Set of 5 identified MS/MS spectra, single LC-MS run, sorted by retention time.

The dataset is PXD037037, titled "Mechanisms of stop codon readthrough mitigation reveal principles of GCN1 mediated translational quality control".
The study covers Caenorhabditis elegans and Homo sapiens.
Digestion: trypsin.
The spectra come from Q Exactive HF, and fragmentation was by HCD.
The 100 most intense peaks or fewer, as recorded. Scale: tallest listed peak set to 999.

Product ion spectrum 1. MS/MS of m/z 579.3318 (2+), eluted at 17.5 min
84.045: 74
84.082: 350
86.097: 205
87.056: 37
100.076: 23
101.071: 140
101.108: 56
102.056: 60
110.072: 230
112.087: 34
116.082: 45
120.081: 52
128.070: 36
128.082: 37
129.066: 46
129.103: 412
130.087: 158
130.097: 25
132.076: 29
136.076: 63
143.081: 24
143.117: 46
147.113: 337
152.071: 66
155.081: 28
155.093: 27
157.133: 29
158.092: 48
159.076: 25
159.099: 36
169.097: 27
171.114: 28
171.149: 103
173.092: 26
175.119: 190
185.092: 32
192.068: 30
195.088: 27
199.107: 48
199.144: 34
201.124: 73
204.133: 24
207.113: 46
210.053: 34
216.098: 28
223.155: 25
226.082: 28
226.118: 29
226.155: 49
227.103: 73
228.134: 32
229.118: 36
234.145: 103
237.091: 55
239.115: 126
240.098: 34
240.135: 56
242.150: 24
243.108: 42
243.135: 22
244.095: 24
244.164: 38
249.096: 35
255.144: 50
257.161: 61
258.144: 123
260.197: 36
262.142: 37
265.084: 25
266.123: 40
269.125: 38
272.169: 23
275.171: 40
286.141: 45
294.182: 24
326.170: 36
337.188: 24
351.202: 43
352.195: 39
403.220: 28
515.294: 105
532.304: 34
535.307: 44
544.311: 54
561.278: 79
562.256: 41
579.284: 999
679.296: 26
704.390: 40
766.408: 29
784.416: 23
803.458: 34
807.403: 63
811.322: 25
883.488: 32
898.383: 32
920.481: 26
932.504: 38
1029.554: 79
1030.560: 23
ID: KPEVATGTVQK
Confidence: 99%
Precursor error: +3.3 ppm | Species: Caenorhabditis elegans | Observed mass: 1156.649 Da | Order not shown by the fragments: A5-T6, G7-T8
Matched peaks: 84.045 imm(E-H2O), 84.082 imm(K-NH3), 101.071 imm(Q), 101.108 a(1), 102.056 imm(E), 129.103 y(1)-H2O, 130.087 y(1)-NH3, 147.113 y(1), 226.155 b(2), 257.161 y(2)-H2O, 258.144 y(2)-NH3, 275.171 y(2), 337.188 b(3)-H2O, 532.304 y(5), 704.390 y(7), 766.408 b(8)-H2O, 784.416 b(8), 803.458 y(8), 883.488 b(9), 932.504 y(9), 1029.554 y(10), 1030.560 y(10) M+1

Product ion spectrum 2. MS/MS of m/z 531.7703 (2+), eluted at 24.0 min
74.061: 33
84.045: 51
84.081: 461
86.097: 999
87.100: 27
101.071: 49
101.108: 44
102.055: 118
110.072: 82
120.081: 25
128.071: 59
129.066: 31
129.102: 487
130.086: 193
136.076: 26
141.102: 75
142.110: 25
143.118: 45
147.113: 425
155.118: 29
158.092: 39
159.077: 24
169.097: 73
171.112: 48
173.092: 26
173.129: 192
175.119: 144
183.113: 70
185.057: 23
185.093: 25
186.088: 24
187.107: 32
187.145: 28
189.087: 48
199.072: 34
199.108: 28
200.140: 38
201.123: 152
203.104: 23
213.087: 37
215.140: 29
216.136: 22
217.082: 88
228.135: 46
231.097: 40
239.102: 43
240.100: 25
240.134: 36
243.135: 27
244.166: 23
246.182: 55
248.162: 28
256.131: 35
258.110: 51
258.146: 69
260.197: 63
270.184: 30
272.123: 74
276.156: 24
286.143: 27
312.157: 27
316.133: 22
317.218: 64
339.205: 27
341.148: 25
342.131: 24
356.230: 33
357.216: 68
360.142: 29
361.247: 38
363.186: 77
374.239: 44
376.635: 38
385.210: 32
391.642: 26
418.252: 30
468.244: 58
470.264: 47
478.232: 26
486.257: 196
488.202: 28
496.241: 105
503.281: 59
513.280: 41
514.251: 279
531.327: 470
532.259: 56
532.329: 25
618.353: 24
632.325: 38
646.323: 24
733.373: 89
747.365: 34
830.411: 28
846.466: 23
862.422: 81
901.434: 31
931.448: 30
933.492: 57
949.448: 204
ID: ISETEEQVK
Confidence: 99%
Precursor error: +1.9 ppm | Species: Caenorhabditis elegans | Observed mass: 1061.526 Da | Order not shown by the fragments: none
Matched peaks: 74.061 imm(T), 84.045 imm(E-H2O), 84.081 imm(K-NH3), 86.097 imm(L/I), 87.100 imm(L/I) M+1, 101.071 imm(Q), 101.108 imm(K), 102.055 imm(E), 129.102 y(1)-H2O, 130.086 y(1)-NH3, 147.113 y(1), 173.129 a(2), 183.113 b(2)-H2O, 189.087 int. SE-CO, 199.072 int. SE-H2O, 200.140 int. QV-CO, 201.123 b(2), 203.104 int. ET-CO, 213.087 int. ET-H2O, 217.082 int. SE, 228.135 int. QV, 231.097 int. ET, 240.100 int. EQ-H2O, 246.182 y(2), 258.110 int. EQ, 312.157 b(3)-H2O, 342.131 int. ETE-H2O, 356.230 y(3)-H2O, 357.216 y(3)-NH3, 360.142 int. ETE, 374.239 y(3), 486.257 y(4)-NH3, 488.202 int. TEEQ, 503.281 y(4), 632.325 y(5), 733.373 y(6), 862.422 y(7), 949.448 y(8)

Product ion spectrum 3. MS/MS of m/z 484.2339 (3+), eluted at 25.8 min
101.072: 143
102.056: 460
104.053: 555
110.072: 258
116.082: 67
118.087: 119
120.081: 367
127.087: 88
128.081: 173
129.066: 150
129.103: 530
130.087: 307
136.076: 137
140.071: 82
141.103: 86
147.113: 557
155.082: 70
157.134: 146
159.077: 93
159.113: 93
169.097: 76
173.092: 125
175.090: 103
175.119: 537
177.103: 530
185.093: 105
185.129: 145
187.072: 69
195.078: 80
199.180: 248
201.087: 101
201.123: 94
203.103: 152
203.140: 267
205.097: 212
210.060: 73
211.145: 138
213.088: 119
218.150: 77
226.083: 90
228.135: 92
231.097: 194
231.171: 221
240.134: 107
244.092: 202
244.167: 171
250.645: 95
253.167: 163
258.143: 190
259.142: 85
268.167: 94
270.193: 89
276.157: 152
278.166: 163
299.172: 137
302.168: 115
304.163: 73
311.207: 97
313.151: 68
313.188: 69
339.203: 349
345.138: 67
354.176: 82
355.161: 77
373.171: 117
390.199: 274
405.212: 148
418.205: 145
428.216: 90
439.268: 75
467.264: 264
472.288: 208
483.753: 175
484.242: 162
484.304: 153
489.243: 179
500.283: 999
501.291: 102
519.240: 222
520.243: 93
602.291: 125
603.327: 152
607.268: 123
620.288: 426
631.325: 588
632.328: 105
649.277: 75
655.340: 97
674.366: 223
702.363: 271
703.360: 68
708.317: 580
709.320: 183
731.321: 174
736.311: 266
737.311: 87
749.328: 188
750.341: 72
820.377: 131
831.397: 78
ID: IRTEMAETENEK
Confidence: 99%
Precursor error: +2.0 ppm | Species: Caenorhabditis elegans | Observed mass: 1449.680 Da | Order not shown by the fragments: I1-R2, T3-E4
Matched peaks: 102.056 imm(E), 104.053 imm(M), 127.087 b(2)-NH3²⁺, 129.103 y(1)-H2O, 130.087 y(1)-NH3, 147.113 y(1), 250.645 b(4)²⁺, 253.167 b(2)-NH3, 258.143 y(2)-H2O, 270.193 b(2), 276.157 y(2), 345.138 int. TEN, 373.171 y(3)-NH3, 390.199 y(3), 472.288 a(4), 500.283 b(4), 501.291 b(4) M+1, 519.240 y(4), 520.243 y(4) M+1, 603.327 a(5), 620.288 y(5), 631.325 b(5), 632.328 b(5) M+1, 674.366 a(6), 702.363 b(6), 731.321 y(6)-H2O, 749.328 y(6), 820.377 y(7), 831.397 b(7)

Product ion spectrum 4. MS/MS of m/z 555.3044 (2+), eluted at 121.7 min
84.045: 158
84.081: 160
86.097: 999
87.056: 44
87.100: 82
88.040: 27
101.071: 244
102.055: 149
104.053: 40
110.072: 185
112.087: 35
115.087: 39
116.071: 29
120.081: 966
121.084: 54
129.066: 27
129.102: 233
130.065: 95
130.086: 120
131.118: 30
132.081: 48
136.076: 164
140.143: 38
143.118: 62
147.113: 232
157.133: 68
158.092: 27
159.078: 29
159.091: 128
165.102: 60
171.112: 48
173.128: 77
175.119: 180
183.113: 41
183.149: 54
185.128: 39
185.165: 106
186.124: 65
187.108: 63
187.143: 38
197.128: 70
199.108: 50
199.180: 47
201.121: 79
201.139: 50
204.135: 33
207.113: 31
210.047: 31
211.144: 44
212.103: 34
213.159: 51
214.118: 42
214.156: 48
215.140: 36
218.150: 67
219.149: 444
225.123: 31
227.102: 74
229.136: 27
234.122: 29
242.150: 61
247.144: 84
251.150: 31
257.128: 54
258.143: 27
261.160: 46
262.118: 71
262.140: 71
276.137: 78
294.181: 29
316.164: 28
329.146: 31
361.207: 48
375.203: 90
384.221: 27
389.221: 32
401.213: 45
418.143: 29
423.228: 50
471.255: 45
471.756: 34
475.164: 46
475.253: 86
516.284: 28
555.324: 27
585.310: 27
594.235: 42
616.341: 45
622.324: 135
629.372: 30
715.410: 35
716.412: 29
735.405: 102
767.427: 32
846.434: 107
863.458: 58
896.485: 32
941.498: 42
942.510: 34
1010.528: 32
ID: VFQLFNVDK
Confidence: 99%
Precursor error: +2.3 ppm | Species: Caenorhabditis elegans | Observed mass: 1108.594 Da | Order not shown by the fragments: none
Matched peaks: 84.045 imm(Q-NH3), 84.081 imm(K-NH3), 86.097 imm(L/I), 87.056 imm(N), 87.100 imm(L/I) M+1, 88.040 imm(D), 101.071 imm(Q), 120.081 imm(F), 121.084 imm(F) M+1, 129.102 y(1)-H2O, 130.086 y(1)-NH3, 147.113 y(1), 186.124 int. NV-CO, 214.118 int. NV, 214.156 int. QL-CO, 219.149 a(2), 229.136 b(2)-H2O, 234.122 int. FN-CO, 242.150 int. QL, 247.144 b(2), 261.160 int. LF, 262.118 int. FN, 262.140 y(2), 276.137 int. FQ, 329.146 int. NVD, 361.207 y(3), 375.203 b(3), 389.221 int. FQL, 423.228 y(7)-H2O²⁺, 471.255 b(4)-NH3, 475.253 y(4), 622.324 y(5), 735.405 y(6), 846.434 y(7)-NH3, 863.458 y(7), 1010.528 y(8)

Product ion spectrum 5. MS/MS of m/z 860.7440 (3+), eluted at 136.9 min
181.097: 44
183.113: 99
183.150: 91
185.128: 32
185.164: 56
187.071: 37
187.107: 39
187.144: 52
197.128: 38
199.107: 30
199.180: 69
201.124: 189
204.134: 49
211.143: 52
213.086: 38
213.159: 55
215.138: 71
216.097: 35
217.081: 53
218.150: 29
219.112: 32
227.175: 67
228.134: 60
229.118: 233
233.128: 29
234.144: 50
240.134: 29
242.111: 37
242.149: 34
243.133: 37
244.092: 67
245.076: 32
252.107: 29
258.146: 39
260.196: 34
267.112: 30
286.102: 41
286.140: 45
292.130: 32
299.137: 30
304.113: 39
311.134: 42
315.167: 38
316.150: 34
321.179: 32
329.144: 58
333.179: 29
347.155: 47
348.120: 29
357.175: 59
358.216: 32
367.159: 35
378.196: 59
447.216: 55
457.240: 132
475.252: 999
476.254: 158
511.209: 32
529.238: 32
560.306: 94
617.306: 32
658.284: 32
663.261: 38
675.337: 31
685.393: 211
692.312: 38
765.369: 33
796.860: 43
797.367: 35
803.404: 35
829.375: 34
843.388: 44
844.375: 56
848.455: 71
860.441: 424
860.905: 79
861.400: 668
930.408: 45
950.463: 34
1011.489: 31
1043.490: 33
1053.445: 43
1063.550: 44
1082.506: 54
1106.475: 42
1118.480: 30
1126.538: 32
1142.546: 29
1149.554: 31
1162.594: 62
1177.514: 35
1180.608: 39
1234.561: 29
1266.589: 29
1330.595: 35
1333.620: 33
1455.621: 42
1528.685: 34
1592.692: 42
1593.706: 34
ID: LDSSEMLLVHNMQSM(ox)YPIPGSSK
Confidence: 90%
Competing matches: LDSSEMLLVHNM(ox)QSMYPIPGSSK 10%
Precursor error: +1.2 ppm | Species: Caenorhabditis elegans | Observed mass: 2579.210 Da | Order not shown by the fragments: L1-D2, S4-M6, L7-V9, H10-Q13, S14-M15, P17-I18, S22-K23
Matched peaks under the best match: 201.124 a(2), 229.118 b(2), 234.144 y(2), 242.111 int. PGS, 286.102 int. SSE-H2O, 304.113 int. SSE, 316.150 b(3), 321.179 y(3), 329.144 int. PGSS, 348.120 int. SEM, 358.216 int. MLL, 378.196 y(4), 457.240 y(5)-H2O, 475.252 y(5), 476.254 y(5) M+1, 511.209 int. HNMQ, 663.261 b(6), 685.393 y(7), 796.860 y(14)²⁺, 797.367 y(14)²⁺ M+1, 848.455 y(8), 950.463 y(17)-H2O²⁺, 1082.506 y(10), 1592.692 y(14), 1593.706 y(14) M+1